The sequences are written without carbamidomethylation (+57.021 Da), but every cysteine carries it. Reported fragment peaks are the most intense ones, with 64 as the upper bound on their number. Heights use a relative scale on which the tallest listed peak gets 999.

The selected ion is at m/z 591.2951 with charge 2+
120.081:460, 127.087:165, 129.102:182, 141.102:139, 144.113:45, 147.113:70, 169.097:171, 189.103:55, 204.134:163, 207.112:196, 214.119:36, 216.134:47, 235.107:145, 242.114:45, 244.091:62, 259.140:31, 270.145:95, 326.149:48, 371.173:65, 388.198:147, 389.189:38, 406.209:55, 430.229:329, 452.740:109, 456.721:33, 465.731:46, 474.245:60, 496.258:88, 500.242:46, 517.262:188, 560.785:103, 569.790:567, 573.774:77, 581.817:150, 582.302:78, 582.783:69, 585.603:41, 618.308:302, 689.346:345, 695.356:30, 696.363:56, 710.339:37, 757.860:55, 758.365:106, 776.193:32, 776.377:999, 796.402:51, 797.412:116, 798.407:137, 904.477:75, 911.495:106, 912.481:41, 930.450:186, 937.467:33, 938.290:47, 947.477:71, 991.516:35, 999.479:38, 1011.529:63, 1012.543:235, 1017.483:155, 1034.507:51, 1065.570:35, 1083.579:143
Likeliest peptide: FSK[+43.0058]SATSPEGK [90%]
PTMs: carbamylation on K3; Formula: C50H80N14O19; From protein: Elongation factor 2 (EEF2, P13639); Taxon: Homo sapiens; Neutral mass: 1180.576 Da
Peak annotations: Imm-F 120.08; y1-18 129.10; y1 147.11; y2 204.13; a2 207.11; b2 235.11; int(SK[+43.0058]) 259.14; b3-18 388.20; b3 406.21; y4 430.23; y9-17^2 465.73; y9^2 474.25; y5 517.26; parent-17^2 582.78; y6 618.31; y7 689.35; y8-18 758.37; y8 776.38; y9-17 930.45; y9 947.48; y10 1034.51

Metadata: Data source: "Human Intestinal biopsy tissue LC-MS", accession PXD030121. Organism: Homo sapiens. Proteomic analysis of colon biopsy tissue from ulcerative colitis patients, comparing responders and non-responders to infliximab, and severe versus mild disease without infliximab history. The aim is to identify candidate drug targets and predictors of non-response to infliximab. The digest was prepared with trypsin. Acquired on Orbitrap Exploris 480 with HCD.